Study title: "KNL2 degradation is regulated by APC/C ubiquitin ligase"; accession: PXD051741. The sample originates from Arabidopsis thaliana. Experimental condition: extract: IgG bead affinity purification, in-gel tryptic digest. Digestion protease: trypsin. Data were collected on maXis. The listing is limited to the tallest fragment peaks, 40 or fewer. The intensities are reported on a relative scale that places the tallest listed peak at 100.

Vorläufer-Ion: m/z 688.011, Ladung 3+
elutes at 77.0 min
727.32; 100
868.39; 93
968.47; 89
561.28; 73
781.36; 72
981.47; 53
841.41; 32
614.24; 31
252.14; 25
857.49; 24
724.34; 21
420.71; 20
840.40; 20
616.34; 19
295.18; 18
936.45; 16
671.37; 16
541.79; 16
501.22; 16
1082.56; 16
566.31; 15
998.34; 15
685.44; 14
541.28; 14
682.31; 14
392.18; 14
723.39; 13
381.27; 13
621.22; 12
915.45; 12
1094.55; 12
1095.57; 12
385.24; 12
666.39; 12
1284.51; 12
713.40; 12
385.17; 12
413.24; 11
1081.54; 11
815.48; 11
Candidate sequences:
* DPSAAGDILQILSGYGASGNR, probability 0.90
Explained intensity: 56%
Order not fixed by the main ion series: D1-D7, G16-R21
Fragment annotation: 561.28 (y(6)) | 614.24 (b(7)) | 724.34 (y(7)) | 727.32 (b(8)) | 781.36 (y(8)) | 840.40 (b(9)) | 868.39 (y(9)) | 968.47 (b(10)) | 981.47 (y(10)) | 1081.54 (b(11)) | 1094.55 (y(11))